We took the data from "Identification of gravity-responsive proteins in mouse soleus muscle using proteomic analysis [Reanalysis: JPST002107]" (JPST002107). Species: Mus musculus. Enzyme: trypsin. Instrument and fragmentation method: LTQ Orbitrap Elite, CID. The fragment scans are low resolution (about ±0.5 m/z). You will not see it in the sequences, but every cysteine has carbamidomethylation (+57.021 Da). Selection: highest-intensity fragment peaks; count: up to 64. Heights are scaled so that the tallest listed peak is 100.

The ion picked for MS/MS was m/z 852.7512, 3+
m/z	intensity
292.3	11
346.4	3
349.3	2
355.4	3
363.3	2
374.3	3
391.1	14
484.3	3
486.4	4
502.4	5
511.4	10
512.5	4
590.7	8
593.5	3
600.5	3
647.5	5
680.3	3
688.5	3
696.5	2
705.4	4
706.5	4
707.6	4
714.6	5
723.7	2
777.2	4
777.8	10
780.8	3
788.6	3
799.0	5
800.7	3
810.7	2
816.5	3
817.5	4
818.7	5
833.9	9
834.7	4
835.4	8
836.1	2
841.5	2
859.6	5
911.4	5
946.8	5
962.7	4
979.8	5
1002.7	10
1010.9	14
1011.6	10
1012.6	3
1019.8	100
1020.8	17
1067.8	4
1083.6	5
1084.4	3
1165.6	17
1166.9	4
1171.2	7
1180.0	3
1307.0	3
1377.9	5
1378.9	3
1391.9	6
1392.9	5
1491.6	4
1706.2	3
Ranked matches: {"LNYKPQEEYPDLSKHNNHMAK": "99%"}
PTMs: none | Formula: C112H170N32O35S | Monoisotopic mass: 2555.2227 Da | Matched intensity: 45% | Cleavages seen: 11 of 20 | Neutral mass: 2555.232 Da | Stretches of unproven order: L1-Y3, P5-E8, P10-D11, L12-S13, M19-K21
Ion assignments: y(3) at 349.3; a(3) at 363.3; b(3) at 391.1; y(4) at 486.4; y(10) 2+ at 590.7; y(5) at 600.5; y(6) at 714.6; y(8) at 979.8; b(8) at 1002.7; y(17)-H2O 2+ at 1010.9; y(17) 2+ at 1019.8; y(10) at 1180.0; b(11) at 1377.9; b(11) iso1 at 1378.9; y(12) at 1391.9; y(12) iso1 at 1392.9; b(14) at 1706.2